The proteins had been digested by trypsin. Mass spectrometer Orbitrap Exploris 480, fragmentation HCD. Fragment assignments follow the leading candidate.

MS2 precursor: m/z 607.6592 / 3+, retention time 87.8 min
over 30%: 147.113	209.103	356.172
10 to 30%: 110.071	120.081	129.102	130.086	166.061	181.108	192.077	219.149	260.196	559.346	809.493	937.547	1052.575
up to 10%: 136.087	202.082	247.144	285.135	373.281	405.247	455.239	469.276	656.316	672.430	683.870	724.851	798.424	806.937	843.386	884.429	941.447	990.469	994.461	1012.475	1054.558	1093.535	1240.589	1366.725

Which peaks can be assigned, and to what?
147.113  y_1 +K
260.196  y_2 +L
373.281  y_3 +I
559.346  y_5 +AD
672.430  y_6 +I
809.493  y_7 +H
405.247  y_7++
937.547  y_9 +GA
469.276  y_9++
1052.575  y_10 +D
1366.725  y_13 +SNI
683.870  y_13++
806.937  y_15++ +FV
209.103  b_2 +AH
356.172  b_3 +F
455.239  b_4 +V
656.316  b_6 +SN
884.429  b_8 +ID
941.447  b_9 +G
1012.475  b_10 +A
724.851  b_14++
129.102  y_1-H2O
130.086  y_1-NH3
798.424  y_15-NH3++
181.108  a_2
202.082  SN internal
219.149  FV-CO internal
247.144  FV internal
285.135  HF internal
110.071  imm. H
120.081  imm. F

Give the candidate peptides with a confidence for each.
#1 AHFVSNIDGAHIADILK 99%

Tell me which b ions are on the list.
b2, b3, b4, b6, b8, b9, b10 and b14.

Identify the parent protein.
Glucose-6-phosphate isomerase (pgi, Q1MM06, Rhizobium johnstonii), residues 170 to 186; it is shared, with other genes numbering 1.

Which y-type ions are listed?
y1, y2, y3, y5, y6, y7, y9, y10, y13 and y15.

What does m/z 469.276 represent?
The identity of the m/z 469.276 peak is y_9++: the last 9 residues (GAHIADILK), charge 2+.